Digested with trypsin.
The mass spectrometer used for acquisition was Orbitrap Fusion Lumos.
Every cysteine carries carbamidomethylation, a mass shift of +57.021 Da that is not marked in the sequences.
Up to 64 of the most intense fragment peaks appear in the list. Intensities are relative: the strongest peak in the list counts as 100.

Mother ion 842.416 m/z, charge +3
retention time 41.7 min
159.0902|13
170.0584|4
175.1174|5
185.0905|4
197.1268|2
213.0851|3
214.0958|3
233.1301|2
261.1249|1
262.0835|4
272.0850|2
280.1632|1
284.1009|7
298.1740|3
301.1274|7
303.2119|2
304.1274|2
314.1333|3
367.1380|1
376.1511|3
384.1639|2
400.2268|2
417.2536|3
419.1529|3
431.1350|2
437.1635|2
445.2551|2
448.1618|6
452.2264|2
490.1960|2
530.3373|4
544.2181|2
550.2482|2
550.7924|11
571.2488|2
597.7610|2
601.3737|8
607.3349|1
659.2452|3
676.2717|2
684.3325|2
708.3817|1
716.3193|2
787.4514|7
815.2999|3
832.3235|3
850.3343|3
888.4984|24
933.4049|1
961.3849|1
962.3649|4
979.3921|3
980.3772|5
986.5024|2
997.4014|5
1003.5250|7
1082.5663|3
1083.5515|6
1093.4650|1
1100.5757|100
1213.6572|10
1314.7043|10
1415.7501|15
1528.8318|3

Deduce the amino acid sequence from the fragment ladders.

Converting the precursor at m/z 842.416 (3+) to neutral mass gives 2524.226 Da.

y series read C-terminus first; origin at water plus a proton (19.018):
y1 175.1174: +156.0996 = R
y2 303.2119: +128.0945 = K
y3 417.2536: +114.0417 = N
y4 530.3373: +113.0837 = L/I
y5 601.3737: +71.0364 = A
y6 787.4514: +186.0777 = W
y7 888.4984: +101.0470 = T
y8 1003.5250: +115.0266 = D
y9 1100.5757: +97.0507 = P
y10 1213.6572: +113.0815 = L/I
y11 1314.7043: +101.0471 = T
y12 1415.7501: +101.0458 = T
y13 1528.8318: +113.0817 = L/I
Step from the last y ion to MH+: 996.40 = a stretch of undetermined residues

Take a proton (1.007) as the start and read the b series from the N-terminus:
b2 301.1274: +300.1201 = possibly H + Y, or N + W
b3 448.1618: +147.0344 = M(+15.99)
b5 676.2717: +228.1099 = possibly D + L/I, or E + V, or M + P
b7 850.3343: +174.0626 = perhaps S + S
b8 997.4014: +147.0671 = F

The steps fix [gap 300.1201]M[Oxidation][gap 228.1099][gap 174.0626]FLTTLPDTWALNKR, where a mass stands for residues that they leave open. Mass does not tell L from I, so L stands for either.

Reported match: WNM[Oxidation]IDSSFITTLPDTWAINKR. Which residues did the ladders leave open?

Gap 300.1201 -> WN (300.122)
Gap 228.1099 -> ID (228.111)
Gap 174.0626 -> SS (174.064)
Calculated mass 2524.242 Da; observed 2524.226 Da.

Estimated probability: 99%
Ions assigned: 159.0902 = immonium W, 175.1174 = y1, 185.0905 = internal PD-CO, 213.0851 = internal PD, 233.1301 = internal M[Oxidation]I-CO, 261.1249 = internal M[Oxidation]I, 262.0835 = internal NM[Oxidation], 284.1009 = b2-NH3, 301.1274 = b2, 303.2119 = y2, 314.1333 = internal PDT, 376.1511 = internal M[Oxidation]ID, 384.1639 = b3-CH4SO, 400.2268 = y3-NH3, 417.2536 = y3, 431.1350 = b3-NH3, 437.1635 = internal DSSF, 448.1618 = b3, 490.1960 = internal NM[Oxidation]ID, 530.3373 = y4, 544.2181 = b4-NH3, 550.7924 = y9++, 571.2488 = internal PDTWA, 601.3737 = y5, 607.3349 = y10++, 659.2452 = b5-NH3, 676.2717 = b5, 684.3325 = internal PDTWAI, 708.3817 = y12++, 787.4514 = y6, 832.3235 = b7-H2O, 850.3343 = b7, 888.4984 = y7, 933.4049 = b8-CH4SO, 979.3921 = b8-H2O, 980.3772 = b8-NH3, 986.5024 = y8-NH3, 997.4014 = b8, 1003.5250 = y8, 1082.5663 = y9-H2O, 1083.5515 = y9-NH3, 1093.4650 = b9-NH3, 1100.5757 = y9, 1213.6572 = y10, 1314.7043 = y11, 1415.7501 = y12, 1528.8318 = y13